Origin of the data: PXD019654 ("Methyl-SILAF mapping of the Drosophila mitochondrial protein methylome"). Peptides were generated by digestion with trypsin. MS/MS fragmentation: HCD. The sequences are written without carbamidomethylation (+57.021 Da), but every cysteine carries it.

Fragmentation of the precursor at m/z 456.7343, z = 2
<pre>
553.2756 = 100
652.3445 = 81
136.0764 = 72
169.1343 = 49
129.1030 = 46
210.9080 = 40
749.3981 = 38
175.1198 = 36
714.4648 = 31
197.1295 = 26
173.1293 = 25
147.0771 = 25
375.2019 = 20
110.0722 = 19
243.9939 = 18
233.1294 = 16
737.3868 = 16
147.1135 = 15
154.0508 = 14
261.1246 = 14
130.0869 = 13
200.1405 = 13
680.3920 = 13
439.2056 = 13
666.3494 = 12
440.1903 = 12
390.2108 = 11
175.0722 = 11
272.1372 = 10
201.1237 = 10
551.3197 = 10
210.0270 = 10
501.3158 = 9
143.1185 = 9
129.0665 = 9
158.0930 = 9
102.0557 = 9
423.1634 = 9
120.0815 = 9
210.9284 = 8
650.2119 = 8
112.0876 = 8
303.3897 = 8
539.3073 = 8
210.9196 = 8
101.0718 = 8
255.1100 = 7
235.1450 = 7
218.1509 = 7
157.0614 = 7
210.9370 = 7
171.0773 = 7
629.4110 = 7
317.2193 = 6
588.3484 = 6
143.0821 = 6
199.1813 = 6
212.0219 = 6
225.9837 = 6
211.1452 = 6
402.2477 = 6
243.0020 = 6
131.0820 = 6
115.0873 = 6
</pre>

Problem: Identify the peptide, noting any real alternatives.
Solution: YPVYTNR
Match probability: 99%

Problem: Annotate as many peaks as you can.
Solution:
| m/z | ion |
|---|---|
| 112.0876 | imm R-NH3 |
| 136.0764 | imm Y |
| 158.0930 | y1-NH3 |
| 175.1198 | y1 |
| 233.1294 | a2 |
| 261.1246 | b2 |
| 272.1372 | y2-NH3 |
| 375.2019 | y6 2+ |
| 390.2108 | y3 |
| 553.2756 | y4 |
| 652.3445 | y5 |
| 749.3981 | y6 |

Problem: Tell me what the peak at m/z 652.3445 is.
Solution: The ion y5 gives the peak at m/z 652.3445; it corresponds to the last 5 residues (VYTNR), charge 1+.

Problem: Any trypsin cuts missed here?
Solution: Zero.

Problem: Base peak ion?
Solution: m/z 553.2756 is y4: the last 4 residues (YTNR), charge 1+.

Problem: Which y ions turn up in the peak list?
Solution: y1, y3, y4, y5 and y6.